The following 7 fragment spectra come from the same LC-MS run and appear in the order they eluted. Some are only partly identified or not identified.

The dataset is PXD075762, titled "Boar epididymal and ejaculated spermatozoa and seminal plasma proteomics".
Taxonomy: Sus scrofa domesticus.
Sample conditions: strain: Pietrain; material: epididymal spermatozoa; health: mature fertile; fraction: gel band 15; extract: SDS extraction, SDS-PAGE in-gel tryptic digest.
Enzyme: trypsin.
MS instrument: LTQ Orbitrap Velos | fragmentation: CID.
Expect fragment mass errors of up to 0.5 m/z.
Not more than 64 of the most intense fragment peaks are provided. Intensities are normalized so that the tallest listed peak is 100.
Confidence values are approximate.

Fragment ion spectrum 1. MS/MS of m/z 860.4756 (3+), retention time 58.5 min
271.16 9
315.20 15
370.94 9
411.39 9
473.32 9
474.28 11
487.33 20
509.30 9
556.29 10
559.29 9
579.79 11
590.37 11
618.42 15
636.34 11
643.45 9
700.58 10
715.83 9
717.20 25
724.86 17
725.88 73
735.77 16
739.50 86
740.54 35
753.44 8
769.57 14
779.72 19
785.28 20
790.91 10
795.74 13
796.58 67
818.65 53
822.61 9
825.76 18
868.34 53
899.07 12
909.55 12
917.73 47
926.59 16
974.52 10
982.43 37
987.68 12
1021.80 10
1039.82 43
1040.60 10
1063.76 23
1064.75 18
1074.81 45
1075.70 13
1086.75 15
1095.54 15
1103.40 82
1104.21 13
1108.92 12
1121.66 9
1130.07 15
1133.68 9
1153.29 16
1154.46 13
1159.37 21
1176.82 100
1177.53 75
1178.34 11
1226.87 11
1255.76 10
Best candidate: LIFGANEVVWGSNKPVKPPLQER via the M+1 peak
Certainty: very low
Close rivals: LIFGANEVVWGSN[+0.9840]KPVKPPLQER - very low; LIFGANEVVWGSNKPVKPPLQ[+0.9840]ER - very low
Neutral mass: 2578.405 Da (M+1 peak)
Ions assigned (first sequence):
271.16 9 none
315.20 15 none
370.94 9 none
411.39 9 none
473.32 9 none
474.28 11 none
487.33 20 none
509.30 9 none
556.29 10 none
559.29 9 none
579.79 11 none
590.37 11 none
618.42 15 none
636.34 11 none
643.45 9 none
700.58 10 none
715.83 9 none
717.20 25 none
724.86 17 none
725.88 73 y(13)²⁺
735.77 16 none
739.50 86 y(6)
740.54 35 y(6) iso1
753.44 8 none
769.57 14 none
779.72 19 none
785.28 20 none
790.91 10 none
795.74 13 none
796.58 67 none
818.65 53 y(14)²⁺
822.61 9 y(22)³⁺
825.76 18 none
868.34 53 y(15)²⁺
899.07 12 none
909.55 12 none
917.73 47 y(16)²⁺
926.59 16 b(9)-NH3
974.52 10 none
982.43 37 y(17)²⁺
987.68 12 none
1021.80 10 none
1039.82 43 none
1040.60 10 none
1063.76 23 y(9)
1064.75 18 y(9) iso1
1074.81 45 y(19)²⁺
1075.70 13 none
1086.75 15 none
1095.54 15 none
1103.40 82 y(20)²⁺
1104.21 13 none
1108.92 12 none
1121.66 9 none
1130.07 15 none
1133.68 9 none
1153.29 16 none
1154.46 13 none
1159.37 21 none
1176.82 100 y(21)²⁺
1177.53 75 none
1178.34 11 none
1226.87 11 none
1255.76 10 none

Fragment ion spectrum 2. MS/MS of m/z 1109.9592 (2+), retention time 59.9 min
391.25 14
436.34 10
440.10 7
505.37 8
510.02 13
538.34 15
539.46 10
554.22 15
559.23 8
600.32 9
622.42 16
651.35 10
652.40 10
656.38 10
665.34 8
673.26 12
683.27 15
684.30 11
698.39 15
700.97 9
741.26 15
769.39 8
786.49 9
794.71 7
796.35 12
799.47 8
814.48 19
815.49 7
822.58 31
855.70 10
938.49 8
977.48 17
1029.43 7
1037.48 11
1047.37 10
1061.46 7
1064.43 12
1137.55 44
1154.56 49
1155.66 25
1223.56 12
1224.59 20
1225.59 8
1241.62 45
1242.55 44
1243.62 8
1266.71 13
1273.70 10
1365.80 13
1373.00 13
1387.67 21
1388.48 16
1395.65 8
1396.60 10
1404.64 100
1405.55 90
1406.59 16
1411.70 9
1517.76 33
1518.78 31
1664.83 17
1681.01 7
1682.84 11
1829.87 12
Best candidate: TC[+57.0215]EYFIYSGC[+57.0215]DGNLNNYK via the M+1 peak
Certainty: low
Close rivals: TC[+57.0215]EYFIYSGC[+57.0215]DGN[+0.9840]LNNYK - very low; TC[+57.0215]EYFIYSGC[+57.0215]DGNLN[+0.9840]NYK - very low; TC[+57.0215]EYFIYSGC[+57.0215]DGNLNN[+0.9840]YK - very low
Neutral mass: 2217.904 Da (M+1 peak)
Ions assigned (first sequence):
391.25 14 b(3)
436.34 10 none
440.10 7 none
505.37 8 none
510.02 13 none
538.34 15 y(4)
539.46 10 none
554.22 15 b(4)
559.23 8 none
600.32 9 none
622.42 16 none
651.35 10 y(5)
652.40 10 none
656.38 10 none
665.34 8 none
673.26 12 a(5)
683.27 15 b(5)-H2O
684.30 11 none
698.39 15 none
700.97 9 none
741.26 15 none
769.39 8 none
786.49 9 a(6)
794.71 7 none
796.35 12 b(6)-H2O
799.47 8 none
814.48 19 b(6)
815.49 7 b(6) iso1
822.58 31 y(7)
855.70 10 none
938.49 8 none
977.48 17 b(7)
1029.43 7 none
1037.48 11 none
1047.37 10 none
1061.46 7 none
1064.43 12 b(8)
1137.55 44 y(10)-NH3
1154.56 49 y(10)
1155.66 25 y(10) iso1
1223.56 12 y(11)-H2O
1224.59 20 y(11)-NH3
1225.59 8 y(11)-NH3 iso1
1241.62 45 y(11)
1242.55 44 y(11) iso1
1243.62 8 none
1266.71 13 none
1273.70 10 none
1365.80 13 none
1373.00 13 none
1387.67 21 y(12)-NH3
1388.48 16 y(12)-NH3 iso1
1395.65 8 none
1396.60 10 b(11)
1404.64 100 y(12)
1405.55 90 y(12) iso1
1406.59 16 none
1411.70 9 none
1517.76 33 y(13)
1518.78 31 y(13) iso1
1664.83 17 y(14)
1681.01 7 none
1682.84 11 none
1829.87 12 none

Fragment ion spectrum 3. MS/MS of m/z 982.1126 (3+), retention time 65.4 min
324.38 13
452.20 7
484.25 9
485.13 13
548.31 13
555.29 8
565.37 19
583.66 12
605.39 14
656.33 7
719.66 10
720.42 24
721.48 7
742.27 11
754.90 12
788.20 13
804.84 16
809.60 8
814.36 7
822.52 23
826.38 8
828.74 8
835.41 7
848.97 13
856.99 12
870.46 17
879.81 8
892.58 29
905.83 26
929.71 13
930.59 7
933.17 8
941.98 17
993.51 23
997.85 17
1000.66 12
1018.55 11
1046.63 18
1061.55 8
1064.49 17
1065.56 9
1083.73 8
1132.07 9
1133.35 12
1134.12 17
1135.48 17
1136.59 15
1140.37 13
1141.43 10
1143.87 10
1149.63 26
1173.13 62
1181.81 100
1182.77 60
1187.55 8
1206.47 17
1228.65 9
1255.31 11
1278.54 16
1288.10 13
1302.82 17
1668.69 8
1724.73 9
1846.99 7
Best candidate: IGDSPIPGSGAYADDTAGAAAATGDGDILM[+15.9949]R and a sodium ion in place of a proton (+21.982 Da), position not fixed by the fragments
Certainty: low
Neutral mass: 2943.316 Da
Ions assigned:
324.38 13 none
452.20 7 b(5)-H2O
484.25 9 none
485.13 13 none
548.31 13 y(4)
555.29 8 a(6)
565.37 19 b(6)-H2O
583.66 12 none
605.39 14 none
656.33 7 none
719.66 10 b(15)²⁺
720.42 24 y(6)
721.48 7 y(6) iso1
742.27 11 none
754.90 12 none
788.20 13 none
804.84 16 none
809.60 8 none
814.36 7 none
822.52 23 y(17)²⁺
826.38 8 none
828.74 8 none
835.41 7 y(7)
848.97 13 none
856.99 12 none
870.46 17 none
879.81 8 y(18)²⁺
892.58 29 none
905.83 26 none
929.71 13 none
930.59 7 none
933.17 8 none
941.98 17 none
993.51 23 y(9)
997.85 17 none
1000.66 12 none
1018.55 11 none
1046.63 18 none
1061.55 8 none
1064.49 17 y(10)
1065.56 9 y(10) iso1
1083.73 8 none
1132.07 9 none
1133.35 12 none
1134.12 17 none
1135.48 17 y(11)
1136.59 15 y(11) iso1
1140.37 13 none
1141.43 10 none
1143.87 10 none
1149.63 26 none
1173.13 62 none
1181.81 100 y(25)²⁺
1182.77 60 none
1187.55 8 none
1206.47 17 y(12)
1228.65 9 none
1255.31 11 none
1278.54 16 none
1288.10 13 none
1302.82 17 none
1668.69 8 none
1724.73 9 none
1846.99 7 none

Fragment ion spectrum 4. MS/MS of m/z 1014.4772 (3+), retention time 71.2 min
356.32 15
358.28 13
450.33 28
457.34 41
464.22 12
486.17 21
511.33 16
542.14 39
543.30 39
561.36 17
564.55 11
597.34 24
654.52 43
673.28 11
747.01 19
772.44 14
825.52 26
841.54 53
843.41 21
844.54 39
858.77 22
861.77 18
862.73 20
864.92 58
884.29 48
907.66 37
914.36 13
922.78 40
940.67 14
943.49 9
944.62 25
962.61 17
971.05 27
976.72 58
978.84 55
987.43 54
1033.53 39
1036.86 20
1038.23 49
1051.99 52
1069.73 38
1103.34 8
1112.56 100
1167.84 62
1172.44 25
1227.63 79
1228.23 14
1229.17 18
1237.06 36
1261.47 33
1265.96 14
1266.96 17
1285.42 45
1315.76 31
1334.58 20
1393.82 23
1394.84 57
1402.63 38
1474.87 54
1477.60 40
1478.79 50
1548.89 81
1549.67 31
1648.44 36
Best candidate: DFGHIQYVAAYKVAYSDDGVSWTEYR via the M+1 peak
Certainty: high
Explained intensity: 30%
Neutral mass: 3040.410 Da (M+1 peak)
Ions assigned:
356.32 15 none
358.28 13 none
450.33 28 y(3)-NH3
457.34 41 b(4)
464.22 12 none
486.17 21 none
511.33 16 none
542.14 39 none
543.30 39 none
561.36 17 none
564.55 11 none
597.34 24 none
654.52 43 none
673.28 11 none
747.01 19 b(13)²⁺
772.44 14 none
825.52 26 b(22)³⁺
841.54 53 y(6)
843.41 21 b(7)-H2O
844.54 39 none
858.77 22 none
861.77 18 none
862.73 20 none
864.92 58 none
884.29 48 none
907.66 37 b(16)²⁺
914.36 13 none
922.78 40 none
940.67 14 y(7)
943.49 9 b(8)-NH3
944.62 25 none
962.61 17 none
971.05 27 none
976.72 58 none
978.84 55 none
987.43 54 none
1033.53 39 none
1036.86 20 none
1038.23 49 none
1051.99 52 none
1069.73 38 none
1103.34 8 none
1112.56 100 y(9)
1167.84 62 none
1172.44 25 y(20)²⁺
1227.63 79 y(10)
1228.23 14 b(22)-H2O²⁺
1229.17 18 none
1237.06 36 b(22)²⁺
1261.47 33 none
1265.96 14 none
1266.96 17 none
1285.42 45 none
1315.76 31 none
1334.58 20 none
1393.82 23 b(12)
1394.84 57 none
1402.63 38 none
1474.87 54 none
1477.60 40 y(12)
1478.79 50 none
1548.89 81 y(13)
1549.67 31 none
1648.44 36 none

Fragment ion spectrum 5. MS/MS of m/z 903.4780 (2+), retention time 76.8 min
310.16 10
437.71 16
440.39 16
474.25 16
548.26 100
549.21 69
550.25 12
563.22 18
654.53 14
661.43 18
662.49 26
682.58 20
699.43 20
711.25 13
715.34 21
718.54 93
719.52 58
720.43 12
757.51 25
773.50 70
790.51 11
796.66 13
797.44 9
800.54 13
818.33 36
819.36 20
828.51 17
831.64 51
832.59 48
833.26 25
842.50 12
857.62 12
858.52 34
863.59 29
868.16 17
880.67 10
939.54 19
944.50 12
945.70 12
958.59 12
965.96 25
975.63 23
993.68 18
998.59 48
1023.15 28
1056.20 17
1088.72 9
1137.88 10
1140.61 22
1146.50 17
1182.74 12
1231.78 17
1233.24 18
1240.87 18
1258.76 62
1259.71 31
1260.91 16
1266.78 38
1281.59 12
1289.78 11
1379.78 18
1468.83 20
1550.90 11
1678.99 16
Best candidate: FLPDSSSQILGLPLM[+31.9898]R
Certainty: low
Neutral mass: 1804.941 Da
Ions assigned:
310.16 10 none
437.71 16 none
440.39 16 none
474.25 16 none
548.26 100 y(4)
549.21 69 none
550.25 12 none
563.22 18 none
654.53 14 none
661.43 18 y(5)
662.49 26 none
682.58 20 none
699.43 20 none
711.25 13 none
715.34 21 none
718.54 93 y(6)
719.52 58 none
720.43 12 none
757.51 25 none
773.50 70 y(14)²⁺
790.51 11 none
796.66 13 none
797.44 9 none
800.54 13 none
818.33 36 none
819.36 20 none
828.51 17 none
831.64 51 y(7)
832.59 48 none
833.26 25 none
842.50 12 none
857.62 12 none
858.52 34 none
863.59 29 none
868.16 17 none
880.67 10 none
939.54 19 none
944.50 12 y(8)
945.70 12 none
958.59 12 b(9)-NH3
965.96 25 none
975.63 23 b(9)
993.68 18 none
998.59 48 none
1023.15 28 none
1056.20 17 none
1088.72 9 b(10)
1137.88 10 none
1140.61 22 none
1146.50 17 none
1182.74 12 none
1231.78 17 none
1233.24 18 none
1240.87 18 b(12)-H2O
1258.76 62 b(12)
1259.71 31 b(12) iso1
1260.91 16 none
1266.78 38 none
1281.59 12 none
1289.78 11 none
1379.78 18 none
1468.83 20 b(14)
1550.90 11 none
1678.99 16 none

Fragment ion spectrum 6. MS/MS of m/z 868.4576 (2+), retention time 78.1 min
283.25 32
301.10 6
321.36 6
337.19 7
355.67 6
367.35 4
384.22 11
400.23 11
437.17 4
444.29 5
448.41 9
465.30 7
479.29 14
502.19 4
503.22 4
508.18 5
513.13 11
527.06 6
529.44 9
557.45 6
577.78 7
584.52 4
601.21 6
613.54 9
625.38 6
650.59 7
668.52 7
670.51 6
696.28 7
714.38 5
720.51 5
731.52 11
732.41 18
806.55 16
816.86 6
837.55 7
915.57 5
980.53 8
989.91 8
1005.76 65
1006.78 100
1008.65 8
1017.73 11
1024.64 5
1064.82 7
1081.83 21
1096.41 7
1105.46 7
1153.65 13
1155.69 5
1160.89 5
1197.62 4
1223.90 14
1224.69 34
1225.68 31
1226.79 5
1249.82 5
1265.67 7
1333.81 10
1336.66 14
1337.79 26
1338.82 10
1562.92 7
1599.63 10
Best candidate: N[+0.9840]NAVIAM[+15.9949]PSTYLGLVR
Certainty: low
Close rivals: NN[+0.9840]AVIAM[+15.9949]PSTYLGLVR - low
Neutral mass: 1734.901 Da
Ions assigned (first sequence):
283.25 32 b(3)-H2O
301.10 6 b(3)
321.36 6 none
337.19 7 none
355.67 6 none
367.35 4 none
384.22 11 none
400.23 11 b(4)
437.17 4 none
444.29 5 y(4)
448.41 9 none
465.30 7 none
479.29 14 none
502.19 4 none
503.22 4 none
508.18 5 none
513.13 11 b(5)
527.06 6 none
529.44 9 none
557.45 6 y(5)
577.78 7 none
584.52 4 b(6)
601.21 6 none
613.54 9 none
625.38 6 none
650.59 7 none
668.52 7 none
670.51 6 none
696.28 7 none
714.38 5 b(7)-NH3
720.51 5 y(6)
731.52 11 b(7)
732.41 18 none
806.55 16 none
816.86 6 none
837.55 7 none
915.57 5 b(9)
980.53 8 none
989.91 8 none
1005.76 65 y(9)
1006.78 100 none
1008.65 8 none
1017.73 11 none
1024.64 5 none
1064.82 7 none
1081.83 21 none
1096.41 7 none
1105.46 7 none
1153.65 13 none
1155.69 5 none
1160.89 5 none
1197.62 4 none
1223.90 14 y(11)
1224.69 34 none
1225.68 31 none
1226.79 5 none
1249.82 5 none
1265.67 7 none
1333.81 10 none
1336.66 14 y(12)
1337.79 26 none
1338.82 10 none
1562.92 7 none
1599.63 10 none

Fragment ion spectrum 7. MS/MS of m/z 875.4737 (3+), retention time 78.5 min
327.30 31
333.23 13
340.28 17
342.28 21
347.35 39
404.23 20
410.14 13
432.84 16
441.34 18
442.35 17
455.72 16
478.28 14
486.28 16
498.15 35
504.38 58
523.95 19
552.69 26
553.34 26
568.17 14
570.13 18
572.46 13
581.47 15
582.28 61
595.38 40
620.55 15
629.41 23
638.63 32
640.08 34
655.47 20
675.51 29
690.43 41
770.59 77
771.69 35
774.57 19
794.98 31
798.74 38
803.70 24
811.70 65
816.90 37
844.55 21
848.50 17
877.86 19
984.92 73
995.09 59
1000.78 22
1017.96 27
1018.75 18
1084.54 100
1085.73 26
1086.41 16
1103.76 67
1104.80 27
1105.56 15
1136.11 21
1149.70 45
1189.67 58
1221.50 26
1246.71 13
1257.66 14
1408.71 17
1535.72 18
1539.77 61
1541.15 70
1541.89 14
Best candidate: PQTDKQIC[+57.0215]IPPELPELLKQFTK via the M+1 peak
Certainty: very low
Neutral mass: 2623.399 Da (M+1 peak)
Ions assigned:
327.30 31 b(3)
333.23 13 none
340.28 17 none
342.28 21 none
347.35 39 none
404.23 20 none
410.14 13 none
432.84 16 none
441.34 18 none
442.35 17 none
455.72 16 none
478.28 14 none
486.28 16 b(8)²⁺
498.15 35 none
504.38 58 none
523.95 19 none
552.69 26 y(9)²⁺
553.34 26 b(5)-NH3
568.17 14 none
570.13 18 none
572.46 13 none
581.47 15 none
582.28 61 none
595.38 40 none
620.55 15 none
629.41 23 none
638.63 32 none
640.08 34 b(11)²⁺
655.47 20 none
675.51 29 none
690.43 41 none
770.59 77 y(13)²⁺
771.69 35 none
774.57 19 none
794.98 31 none
798.74 38 none
803.70 24 none
811.70 65 b(7)
816.90 37 none
844.55 21 none
848.50 17 none
877.86 19 y(7)
984.92 73 none
995.09 59 none
1000.78 22 none
1017.96 27 none
1018.75 18 none
1084.54 100 b(9)
1085.73 26 b(9) iso1
1086.41 16 none
1103.76 67 y(9)
1104.80 27 y(9) iso1
1105.56 15 none
1136.11 21 none
1149.70 45 none
1189.67 58 none
1221.50 26 none
1246.71 13 none
1257.66 14 none
1408.71 17 none
1535.72 18 none
1539.77 61 y(13)
1541.15 70 none
1541.89 14 none